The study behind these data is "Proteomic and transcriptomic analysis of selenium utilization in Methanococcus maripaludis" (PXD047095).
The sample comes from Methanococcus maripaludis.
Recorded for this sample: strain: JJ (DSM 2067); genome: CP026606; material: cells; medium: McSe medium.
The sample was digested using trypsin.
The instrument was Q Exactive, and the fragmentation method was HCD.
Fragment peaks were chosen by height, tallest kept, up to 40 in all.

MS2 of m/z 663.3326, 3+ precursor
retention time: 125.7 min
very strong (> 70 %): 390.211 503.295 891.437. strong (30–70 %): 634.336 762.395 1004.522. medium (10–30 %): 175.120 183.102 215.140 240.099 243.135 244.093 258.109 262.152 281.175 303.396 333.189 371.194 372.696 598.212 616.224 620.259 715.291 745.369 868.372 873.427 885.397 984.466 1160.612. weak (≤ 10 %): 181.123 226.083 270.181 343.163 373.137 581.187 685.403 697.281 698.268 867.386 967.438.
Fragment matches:
y1 175.120
int IE-28 215.140
b2-18 226.083
int EQ-18 240.099
int IE 243.135
b2 244.093
int EQ 258.109
y2 262.152
int VLG 270.181
y3 333.189
int NEV 343.163
int IEQ 371.194
y7-18(2+) 372.696
b3 373.137
y4 390.211
y5 503.295
b5-18 598.212
b5 616.224
y6 634.336
b6-18 697.281
b6-17 698.268
b6 715.291
y7-17 745.369
y7 762.395
b8-18 867.386
b8-17 868.372
y8-18 873.427
b8 885.397
y8 891.437
b9-17 967.438
b9 984.466
y9 1004.522
y11 1160.612
Assignment: ENENEVLGVIEQMLGASR
Assignment confidence: very strong
Mods: none; Formula: C82H138N24O31S; Monoisotopic mass: 1986.9681 Da; Precursor mass error: +4.0 ppm; Share of listed intensity explained: 90%; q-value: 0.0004; Protein's organism: Methanococcus maripaludis; Measured neutral mass: 1986.976 Da; Order taken from the database: E1-N2, N4-E5